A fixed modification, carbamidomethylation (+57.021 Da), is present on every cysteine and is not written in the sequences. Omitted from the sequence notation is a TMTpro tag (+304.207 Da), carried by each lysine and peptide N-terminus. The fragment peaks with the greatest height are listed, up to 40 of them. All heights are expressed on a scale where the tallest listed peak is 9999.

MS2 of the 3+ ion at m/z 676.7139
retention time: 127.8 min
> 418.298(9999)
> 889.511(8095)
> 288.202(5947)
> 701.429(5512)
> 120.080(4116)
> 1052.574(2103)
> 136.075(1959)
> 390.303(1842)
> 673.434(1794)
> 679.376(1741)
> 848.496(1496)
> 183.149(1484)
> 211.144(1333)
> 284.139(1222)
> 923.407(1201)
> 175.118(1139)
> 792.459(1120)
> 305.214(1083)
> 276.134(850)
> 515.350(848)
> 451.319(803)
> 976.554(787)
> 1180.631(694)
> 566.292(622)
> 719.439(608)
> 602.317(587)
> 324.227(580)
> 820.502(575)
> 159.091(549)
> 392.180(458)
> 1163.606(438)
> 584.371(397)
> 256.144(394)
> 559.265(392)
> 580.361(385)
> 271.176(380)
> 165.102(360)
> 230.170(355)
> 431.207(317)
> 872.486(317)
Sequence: IPWFQYPIIYDIR
Confidence: confident
Modifications: only the fixed ones | Chemical formula: C95[13C]7H147N19[15N]2O22 | Monoisotopic mass: 2027.1205 Da | Precursor error: -0.3 ppm | Matched intensity: 94% | From protein: Prohibitin-2 (Phb2, O35129) | Organism: Mus musculus | Residues whose order the peaks leave open: Y10-D11
Marked peaks: 418.30 b1+ | 889.51 y7+ | 288.20 y2+ | 701.43 b3+ | 120.08 imm F | 1052.57 y8+ | 136.08 imm Y | 390.30 a1+ | 673.43 a3+ | 679.38 y5+ | 848.50 b4+ | 183.15 internal PI-CO | 211.14 internal PI | 284.14 internal PW | 175.12 y1+ | 792.46 y6+ | 305.21 tag ion | 276.13 internal FQ | 515.35 b2+ | 976.55 b5+ | 1180.63 y9+ | 566.29 y4+ | 602.32 internal PIIYD | 324.23 internal PII | 820.50 a4+ | 159.09 imm W | 392.18 internal IYD | 1163.61 y9-NH3+ | 256.14 internal PW-CO | 559.27 internal PWFQ | 271.18 y2-NH3+ | 431.21 internal PWF | 872.49 y7-NH3+

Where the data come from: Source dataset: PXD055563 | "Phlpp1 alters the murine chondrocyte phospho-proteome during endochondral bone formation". The sample analysed here came from Mus musculus. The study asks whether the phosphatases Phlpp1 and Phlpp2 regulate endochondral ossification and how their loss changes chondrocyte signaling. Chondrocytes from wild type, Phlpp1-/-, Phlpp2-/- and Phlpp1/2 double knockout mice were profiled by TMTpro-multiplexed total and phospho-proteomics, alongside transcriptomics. Conditions of this sample: material: chondrocytes; extract: total protein (unenriched); fraction: 02. The protein sample was treated with trypsin for digestion. Recorded on Orbitrap Fusion Lumos.